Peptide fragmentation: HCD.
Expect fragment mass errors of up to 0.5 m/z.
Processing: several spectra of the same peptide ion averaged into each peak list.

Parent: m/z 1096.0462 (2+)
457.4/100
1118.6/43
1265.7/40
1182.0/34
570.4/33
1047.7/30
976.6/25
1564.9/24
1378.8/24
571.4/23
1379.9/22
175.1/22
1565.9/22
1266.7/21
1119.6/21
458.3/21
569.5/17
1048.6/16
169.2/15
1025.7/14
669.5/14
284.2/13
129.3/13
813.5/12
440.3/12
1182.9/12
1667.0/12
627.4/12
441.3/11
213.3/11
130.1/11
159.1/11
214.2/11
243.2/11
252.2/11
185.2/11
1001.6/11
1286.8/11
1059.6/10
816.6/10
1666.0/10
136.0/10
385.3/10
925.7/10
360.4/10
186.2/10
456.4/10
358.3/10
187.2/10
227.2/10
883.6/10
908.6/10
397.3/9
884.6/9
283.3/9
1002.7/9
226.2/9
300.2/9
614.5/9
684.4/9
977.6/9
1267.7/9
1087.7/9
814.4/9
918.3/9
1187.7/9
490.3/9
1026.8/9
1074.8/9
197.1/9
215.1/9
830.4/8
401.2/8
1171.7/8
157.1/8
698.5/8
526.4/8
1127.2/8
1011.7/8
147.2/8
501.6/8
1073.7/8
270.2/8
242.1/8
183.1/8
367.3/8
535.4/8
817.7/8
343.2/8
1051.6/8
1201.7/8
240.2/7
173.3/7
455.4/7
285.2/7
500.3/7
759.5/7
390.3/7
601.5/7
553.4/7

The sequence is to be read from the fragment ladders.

The precursor ion at m/z 1096.0462 carries charge 2+, so its neutral mass is 2190.078 Da.

y ladder (C-terminus first), start = water + proton (19.018):
y1 175.1: +156.1 = R
y3 360.4: +185.3 = maybe A + N, or G + K/Q; order not shown
y4 457.4: +97.0 = P
y5 570.4: +113.0 = L/I
y6 669.5: +99.1 = V
y7 816.6: +147.1 = F
y? 976.6: +160.0 = maybe C + G; order not shown
y? 1047.7: +71.1 = A
y? 1118.6: +70.9 = A
y? 1265.7: +147.1 = F
y? 1378.8: +113.1 = L/I
y? 1564.9: +186.1 = maybe W, or A + D, or E + G, or S + V; order not shown
y? 1666.0: +101.1 = T
Going from the last y ion to the whole peptide (MH+): 525.1 = an unread stretch

Stepping through the b ions from the N-terminus, beginning from a proton (1.007):
b2 243.2: +242.2 = maybe E + L/I, or K/Q + N; order not shown
b3 358.3: +115.1 = D
b4 455.4: +97.1 = P
b5 526.4: +71.0 = A
b6 627.4: +101.0 = T
b7 684.4: +57.0 = G
b8 813.5: +129.1 = E
b10 1073.7: +260.2 = maybe E + M, or F + L/I, or L/I + M(+15.99), or P + Y; order not shown

From these steps alone: <gap 242.2>DPATGELFAA<gap 160.0>FVLP<gap 185.3>R. Any L could be I.

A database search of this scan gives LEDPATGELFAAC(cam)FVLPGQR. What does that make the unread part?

The gap of 242.2 is LE, calculated 242.127.
The gap of 160.0 is C(cam), calculated 160.031.
The gap of 185.3 is GQ, calculated 185.080.
Its calculated mass is 2190.078 Da, and the precursor gives 2190.078.

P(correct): 0.99
Ion assignments: {"457.4": "y4", "1118.6": "y10", "1265.7": "y11", "570.4": "y5", "1047.7": "y9", "976.6": "y8", "1564.9": "y14", "1378.8": "y12", "1379.9": "y12 isotope", "175.1": "y1", "1565.9": "y14 isotope", "1266.7": "y11 isotope", "1119.6": "y10 isotope", "458.3": "y4 isotope", "1048.6": "y9 isotope", "669.5": "y6", "813.5": "b8", "440.3": "y4-NH3", "1667.0": "y15 isotope", "627.4": "b6", "243.2": "b2", "816.6": "y7", "1666.0": "y15", "360.4": "y3", "358.3": "b3", "908.6": "b9-H2O or y17-H2O^2", "684.4": "b7", "977.6": "y8 isotope", "1187.7": "a12", "157.1": "y1-H2O", "526.4": "b5", "1073.7": "b10", "343.2": "y3-NH3", "455.4": "b4", "553.4": "y5-NH3"}